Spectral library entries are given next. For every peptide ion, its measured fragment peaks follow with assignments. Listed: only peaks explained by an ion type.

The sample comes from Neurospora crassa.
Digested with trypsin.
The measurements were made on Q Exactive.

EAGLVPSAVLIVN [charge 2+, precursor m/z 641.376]
133.061; 100 y(1) / 173.092; 14 a(2) / 183.077; 21 b(2)-H2O / 215.103; 28 y(2)-NH3 / 232.130; 51 y(2)
258.109; 28 b(3) / 327.204; 32 y(3)-H2O / 343.201; 18 a(4) / 353.182; 32 b(4)-H2O / 371.192; 19 b(4)
440.291; 22 y(4)-H2O / 452.252; 18 b(5)-H2O / 470.262; 17 b(5) / 725.382; 25 b(8) / 824.458; 22 b(9)
How sure: near certain, 99%